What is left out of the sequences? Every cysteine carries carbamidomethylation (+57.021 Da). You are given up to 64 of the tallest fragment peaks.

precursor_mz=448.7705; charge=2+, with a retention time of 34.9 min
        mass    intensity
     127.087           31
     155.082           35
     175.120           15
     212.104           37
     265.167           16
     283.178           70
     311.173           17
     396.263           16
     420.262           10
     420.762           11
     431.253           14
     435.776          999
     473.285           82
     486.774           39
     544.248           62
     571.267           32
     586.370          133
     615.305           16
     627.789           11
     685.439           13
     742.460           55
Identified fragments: 175.12: y1 | 473.29: y4 | 586.37: y5 | 685.44: y6 | 742.46: y7 | 420.26: y8++ | 155.08: b2 | 212.10: b3 | 311.17: b4 | 127.09: a2 | 283.18: a4
Best hit: GPGVLGIQR
Confidence in the match: 0.99
Molecular formula: C39H69N13O11
Mass error: +2.8 ppm
Bond coverage: 6 of 8
Protein's organism: Homo sapiens

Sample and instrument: Sample species: Homo sapiens. Protein cleavage by trypsin. For these spectra the fragmentation method was HCD.